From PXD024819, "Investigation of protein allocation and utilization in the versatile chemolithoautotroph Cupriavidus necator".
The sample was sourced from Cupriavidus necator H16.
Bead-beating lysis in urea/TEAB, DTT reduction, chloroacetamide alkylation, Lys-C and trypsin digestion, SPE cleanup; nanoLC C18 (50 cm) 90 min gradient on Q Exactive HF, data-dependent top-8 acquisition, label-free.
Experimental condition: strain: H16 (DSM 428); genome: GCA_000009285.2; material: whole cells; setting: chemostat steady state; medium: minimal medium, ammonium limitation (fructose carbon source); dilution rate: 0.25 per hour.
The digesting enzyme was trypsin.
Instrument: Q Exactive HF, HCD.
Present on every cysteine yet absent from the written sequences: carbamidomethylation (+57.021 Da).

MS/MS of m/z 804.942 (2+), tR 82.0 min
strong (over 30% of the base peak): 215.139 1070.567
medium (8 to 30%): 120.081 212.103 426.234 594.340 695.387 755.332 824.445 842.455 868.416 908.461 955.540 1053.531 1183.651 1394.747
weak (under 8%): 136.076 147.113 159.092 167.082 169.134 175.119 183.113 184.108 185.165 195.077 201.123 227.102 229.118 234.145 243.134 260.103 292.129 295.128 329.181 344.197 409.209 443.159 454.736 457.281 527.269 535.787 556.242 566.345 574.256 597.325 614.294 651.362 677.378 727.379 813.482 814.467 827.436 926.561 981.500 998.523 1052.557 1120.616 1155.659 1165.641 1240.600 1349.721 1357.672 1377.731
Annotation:
mz,ion
120.081,imm(F)
184.108,internal PN-CO
201.123,internal ID-CO
212.103,internal PN
215.139,y2
229.118,internal ID
329.181,y3
344.197,b3
409.209,y4-NH3
426.234,y4
457.281,b4
535.787,b9++
566.345,a5
594.340,b5
677.378,b6-H2O
695.387,b6
824.445,b7-H2O
842.455,b7
955.540,b8
998.523,y9-NH3
1052.557,b9-H2O
1070.567,b9
1155.659,a10
1165.641,b10-H2O
1183.651,b10
1377.731,b12-NH3
1394.747,b12
Likeliest peptide: [Delta:H(2)C(2)]-FGLLHTFIDIPNPV
Match probability: 0.80
Observed mass: 1607.869 Da